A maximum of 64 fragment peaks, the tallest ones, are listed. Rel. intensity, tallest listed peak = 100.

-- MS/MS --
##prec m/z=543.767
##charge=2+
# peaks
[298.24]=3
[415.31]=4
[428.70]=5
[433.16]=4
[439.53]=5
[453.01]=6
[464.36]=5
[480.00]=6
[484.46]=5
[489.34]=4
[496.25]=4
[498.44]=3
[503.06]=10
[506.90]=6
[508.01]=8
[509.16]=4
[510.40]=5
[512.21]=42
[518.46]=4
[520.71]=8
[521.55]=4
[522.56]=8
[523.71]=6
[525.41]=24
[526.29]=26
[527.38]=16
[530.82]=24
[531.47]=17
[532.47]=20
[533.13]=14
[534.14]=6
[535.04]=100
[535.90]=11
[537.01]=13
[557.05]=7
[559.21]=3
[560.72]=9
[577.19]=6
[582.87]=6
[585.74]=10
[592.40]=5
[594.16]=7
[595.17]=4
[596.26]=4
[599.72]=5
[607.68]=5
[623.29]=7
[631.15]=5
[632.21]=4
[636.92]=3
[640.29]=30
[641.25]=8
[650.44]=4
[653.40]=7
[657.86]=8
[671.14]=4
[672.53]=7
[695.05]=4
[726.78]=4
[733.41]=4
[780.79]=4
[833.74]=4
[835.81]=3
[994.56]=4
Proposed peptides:
#1 EGEVHAIM(ox)GK	85%
PTMs: oxidation on M8; Calculated mass: 1085.5175 Da; Bond coverage: 2 of 9; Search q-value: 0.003; Protein: ATP-binding cassette transporter, subfamily I, member 8, SmABCI8 (SmABCI8, D8SSJ7); Location: 48-57; Taxon: Selaginella moellendorffii; Order not shown by the fragments: E1-V4, H5-A6, I7-K10
Fragment assignments: 298.24 b3-H2O, 415.31 b4, 464.36 y4, 535.04 parent-H2O 2+, 623.29 b6

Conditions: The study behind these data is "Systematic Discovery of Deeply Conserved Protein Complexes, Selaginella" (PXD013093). The sample was sourced from Selaginella moellendorffii. The sample: run type: fraction series; material: green tissue; extract: native protein extract, size exclusion chromatography; fraction: SEC fraction 23. Proteins were proteolysed with trypsin. Data acquired on Orbitrap Fusion Lumos. Fragment masses are of low resolution, good to about 0.5 m/z.